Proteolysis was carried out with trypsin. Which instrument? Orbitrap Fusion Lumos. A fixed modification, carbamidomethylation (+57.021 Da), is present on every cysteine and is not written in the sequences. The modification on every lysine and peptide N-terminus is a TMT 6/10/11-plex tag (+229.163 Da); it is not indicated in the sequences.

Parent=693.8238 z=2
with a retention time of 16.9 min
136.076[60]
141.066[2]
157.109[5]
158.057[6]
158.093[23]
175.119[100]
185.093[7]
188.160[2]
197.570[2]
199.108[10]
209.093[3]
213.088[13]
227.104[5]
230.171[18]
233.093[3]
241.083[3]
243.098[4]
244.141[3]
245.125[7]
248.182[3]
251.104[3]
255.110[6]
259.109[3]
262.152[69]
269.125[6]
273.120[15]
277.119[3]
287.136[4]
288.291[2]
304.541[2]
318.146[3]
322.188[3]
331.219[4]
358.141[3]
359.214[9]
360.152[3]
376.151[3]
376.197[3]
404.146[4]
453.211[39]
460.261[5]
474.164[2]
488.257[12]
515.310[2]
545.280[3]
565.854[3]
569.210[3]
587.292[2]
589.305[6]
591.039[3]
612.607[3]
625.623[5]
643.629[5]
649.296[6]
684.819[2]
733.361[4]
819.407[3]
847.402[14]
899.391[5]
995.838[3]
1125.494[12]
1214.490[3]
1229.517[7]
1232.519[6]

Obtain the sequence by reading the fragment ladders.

Converting the precursor at m/z 693.8238 (2+) to neutral mass gives 1385.633 Da.

y series read C-terminus first; origin at water plus a proton (19.018):
y1 175.119: +156.101 = R
y2 262.152: +87.033 = S
y ion 899.391: +637.239 = residues not identified by this step
MH+ - last y ion: 487.25 = a mass that would fit E + E, after taking off the terminal +229.16

b ladder (N-terminus first), start = proton (1.007):
b1 359.214: +358.207 = E with the terminal +229.16
b2 488.257: +129.043 = E
b3 589.305: +101.048 = T
b5 733.361: +144.056 = maybe G + S; order not shown
b6 847.402: +114.041 = N
b8 1125.494: +278.092 = maybe D + Y, or F + M, or M + M(+15.99); order not shown
MH+ minus water minus the last b ion: 243.14 = maybe R + S; order not shown

That gives EET<144.056>N<278.092>SR; these steps do not settle the rest.

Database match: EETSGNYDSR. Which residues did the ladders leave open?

- SG: calculated 144.053, observed 144.056
- YD: calculated 278.090, observed 278.092
Its calculated mass is 1385.626 Da, and the precursor gives 1385.633.

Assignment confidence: 0.99
Fragment annotation: immonium Y 136.076; y1-H2O 157.109; y1-NH3 158.093; y1 175.119; tag ion 230.171; y2-H2O 244.141; y2-NH3 245.125; y2 262.152; a1 331.219; b1 359.214; y3-NH3 360.152; a2 460.261; b2 488.257; b3 589.305; precursor-H2O 2+ 684.819; b5 733.361; a6 819.407; b6 847.402; y8 899.391; b8 1125.494